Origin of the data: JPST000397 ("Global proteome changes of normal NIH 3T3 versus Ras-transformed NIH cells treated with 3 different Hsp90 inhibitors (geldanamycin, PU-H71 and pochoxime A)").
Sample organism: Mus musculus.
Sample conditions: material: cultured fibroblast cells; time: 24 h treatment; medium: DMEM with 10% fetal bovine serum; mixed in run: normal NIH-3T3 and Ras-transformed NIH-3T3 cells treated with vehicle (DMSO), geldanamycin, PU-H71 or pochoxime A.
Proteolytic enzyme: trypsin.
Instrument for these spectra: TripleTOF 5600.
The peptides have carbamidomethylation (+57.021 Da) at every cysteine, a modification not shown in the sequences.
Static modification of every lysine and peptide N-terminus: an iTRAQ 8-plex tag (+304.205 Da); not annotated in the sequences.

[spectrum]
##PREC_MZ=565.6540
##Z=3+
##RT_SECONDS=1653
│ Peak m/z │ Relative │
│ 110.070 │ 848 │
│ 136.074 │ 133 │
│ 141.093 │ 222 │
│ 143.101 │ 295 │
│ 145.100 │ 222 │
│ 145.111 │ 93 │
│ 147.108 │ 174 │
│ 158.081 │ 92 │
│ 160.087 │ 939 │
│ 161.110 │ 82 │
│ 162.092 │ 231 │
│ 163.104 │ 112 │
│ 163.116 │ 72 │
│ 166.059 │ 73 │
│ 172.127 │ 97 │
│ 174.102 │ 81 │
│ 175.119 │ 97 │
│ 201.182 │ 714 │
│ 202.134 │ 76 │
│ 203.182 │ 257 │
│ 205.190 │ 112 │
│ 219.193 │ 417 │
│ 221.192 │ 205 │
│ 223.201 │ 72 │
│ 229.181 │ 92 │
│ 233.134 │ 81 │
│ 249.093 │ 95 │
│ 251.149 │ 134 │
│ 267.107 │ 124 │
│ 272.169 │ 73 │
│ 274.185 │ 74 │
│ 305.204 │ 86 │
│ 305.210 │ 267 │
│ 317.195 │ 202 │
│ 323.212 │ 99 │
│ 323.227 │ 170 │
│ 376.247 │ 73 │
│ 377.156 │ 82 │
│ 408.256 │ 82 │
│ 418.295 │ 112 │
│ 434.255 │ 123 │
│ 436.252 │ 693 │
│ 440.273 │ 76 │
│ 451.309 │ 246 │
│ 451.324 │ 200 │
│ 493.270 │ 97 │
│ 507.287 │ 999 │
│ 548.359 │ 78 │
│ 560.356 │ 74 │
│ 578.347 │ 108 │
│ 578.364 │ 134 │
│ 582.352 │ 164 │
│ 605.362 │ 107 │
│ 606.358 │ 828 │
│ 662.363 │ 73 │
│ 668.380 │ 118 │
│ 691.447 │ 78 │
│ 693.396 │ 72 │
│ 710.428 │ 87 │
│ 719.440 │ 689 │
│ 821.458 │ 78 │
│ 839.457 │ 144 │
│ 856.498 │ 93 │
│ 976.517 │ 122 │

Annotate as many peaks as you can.
Imm-H = 110.070; int(LH) = 251.149; int(HE) = 267.107; intact tag = 305.210; a1 = 408.256; b1 = 436.252; b6++ = 493.270; b2 = 507.287; a3 = 578.364; y2 = 582.352; b3 = 606.358; a4 = 691.447; y3-NH3 = 693.396; b4 = 719.440; y4 = 839.457; b5 = 856.498; y5 = 976.517

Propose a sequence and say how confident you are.
MAVLHEQMK, 99%